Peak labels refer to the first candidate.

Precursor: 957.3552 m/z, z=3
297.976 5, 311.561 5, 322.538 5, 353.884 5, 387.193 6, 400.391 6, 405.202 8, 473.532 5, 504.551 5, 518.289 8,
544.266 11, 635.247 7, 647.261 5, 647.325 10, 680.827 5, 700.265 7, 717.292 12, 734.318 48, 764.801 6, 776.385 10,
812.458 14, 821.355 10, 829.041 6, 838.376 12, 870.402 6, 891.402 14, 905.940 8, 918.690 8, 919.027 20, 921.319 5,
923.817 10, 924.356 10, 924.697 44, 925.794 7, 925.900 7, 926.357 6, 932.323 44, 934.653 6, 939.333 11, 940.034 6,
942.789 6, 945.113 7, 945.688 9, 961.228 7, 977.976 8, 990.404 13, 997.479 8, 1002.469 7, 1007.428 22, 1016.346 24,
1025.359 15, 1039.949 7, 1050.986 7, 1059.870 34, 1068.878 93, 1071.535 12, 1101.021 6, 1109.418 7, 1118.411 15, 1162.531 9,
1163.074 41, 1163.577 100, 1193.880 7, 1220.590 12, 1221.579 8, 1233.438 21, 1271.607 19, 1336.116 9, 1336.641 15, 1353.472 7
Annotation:
  405.202 y3 +EEK
  518.289 y4 +I
  647.325 y5 +E
  891.402 y7 +DE
  932.323 y15++
  1025.359 y16++ +W
  1068.878 y17++ +S
  1118.411 y18++ +V
  635.247 b5
  734.318 b6 +V
  821.355 b7 +S
  1007.428 b8 +W
  387.193 y3-H2O
  923.817 y15-NH3++
  1016.346 y16-H2O++
  1059.870 y17-H2O++
  1109.418 y18-H2O++
  717.292 b6-NH3
  990.404 b8-NH3
  924.697 precursor-H3PO4+++
Best hit: NQDNYVSWSDS[+79.9663]EDDDEDEEIEEK
Confidence: moderate
Lower-ranked matches: NQDNYVSWS[+79.9663]DSEDDDEDEEIEEK [very weak]
Positional isomers that this scan does not fully resolve.
Protein's organism: Homo sapiens

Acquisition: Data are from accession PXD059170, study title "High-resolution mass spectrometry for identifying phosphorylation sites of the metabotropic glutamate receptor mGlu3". This sample is of Homo sapiens origin. Sample conditions: strain: HEK293F; material: purified mGlu3-beta-arrestin1-scFv30 protein complex; genotype: co-expression of FLAG-mGlu3, beta-arrestin1-scFv30 and GRK2; medium: SMM293-TII expression medium; time: 48 h post-transfection; extract: Fe-NTA phosphopeptide enrichment of tryptic digest. Enzyme: trypsin. Acquisition: CID on Orbitrap Fusion.